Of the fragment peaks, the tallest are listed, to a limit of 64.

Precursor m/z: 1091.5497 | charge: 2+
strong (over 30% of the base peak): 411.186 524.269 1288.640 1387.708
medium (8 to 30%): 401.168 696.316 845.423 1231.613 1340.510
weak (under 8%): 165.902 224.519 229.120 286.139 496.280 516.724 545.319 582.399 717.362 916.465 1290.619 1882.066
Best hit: [Gln->pyro-Glu]-QAIDLGDVVGPFAAGAGDAWLR
Conf.: highly likely
Competing matches: nothing close
Formula: C99H148N26O30; Calculated mass: 2181.0855 Da; Error: -0.3 ppm; Cleavages seen: 10 of 21; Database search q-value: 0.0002; Observed mass: 2181.085 Da; Residues the ladder does not order: Q1-D4, G6-D7, P11-A13, G15-A16, G17-D18, A19-R22
Explained peaks:
- y4, 545.319
- y6, 717.362
- y8, 845.423
- y9, 916.465
- y12, 1231.613
- y13, 1288.640
- y14, 1387.708
- b4, 411.186
- b5, 524.269
- b7, 696.316
- DLG internal, 286.139
- DLGD internal, 401.168

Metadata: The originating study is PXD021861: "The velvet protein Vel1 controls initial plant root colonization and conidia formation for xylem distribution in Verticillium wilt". The sample material stems from Verticillium dahliae JR2. Mycelium grown 72 h in potato dextrose medium; lysate GFP-Trap pull-down, glycine elution, chloroform-methanol precipitation, RapiGest, trypsin digestion, StageTip cleanup; nanoLC on PepMap C18 50 cm column, Q Exactive HF, HCD, label-free quantification. Sample details: strain: JR2; material: mycelium; medium: potato dextrose medium; time: 72 h growth; extract: GFP-Trap affinity pull-down. The proteins had been digested by trypsin. The peptides were measured on Q Exactive HF. Fragments with a clear isotope pattern were recalculated as singly charged ions.